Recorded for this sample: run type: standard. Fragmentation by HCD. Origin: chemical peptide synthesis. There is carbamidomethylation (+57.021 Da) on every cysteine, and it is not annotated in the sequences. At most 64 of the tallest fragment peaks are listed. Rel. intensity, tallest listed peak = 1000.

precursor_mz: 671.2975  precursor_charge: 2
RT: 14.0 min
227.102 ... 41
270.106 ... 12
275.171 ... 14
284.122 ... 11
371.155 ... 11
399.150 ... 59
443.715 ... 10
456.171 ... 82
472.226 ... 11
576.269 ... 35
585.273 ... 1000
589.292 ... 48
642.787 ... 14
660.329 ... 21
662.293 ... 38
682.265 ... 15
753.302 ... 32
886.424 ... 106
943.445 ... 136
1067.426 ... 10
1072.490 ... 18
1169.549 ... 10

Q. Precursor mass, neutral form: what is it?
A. Take the m/z, subtract 1.00728, multiply what remains by 2, and you get 1340.580 Da.

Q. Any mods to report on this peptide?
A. No.

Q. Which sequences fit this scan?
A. {"GDPEGPEAGGAEQK": "firm"}

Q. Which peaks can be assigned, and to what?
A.
ion	m/z
PE internal	227.102
b3	270.106
y2	275.171
PEG internal	284.122
a4	371.155
b4	399.150
y9^2+	443.715
b5	456.171
y10^2+	472.226
y12-H2O^2+	576.269
y12^2+	585.273
y6	589.292
y13^2+	642.787
y7	660.329
precursor-H2O^2+	662.293
b7	682.265
b8	753.302
y9	886.424
y10	943.445
b12	1067.426
y11	1072.490
y12	1169.549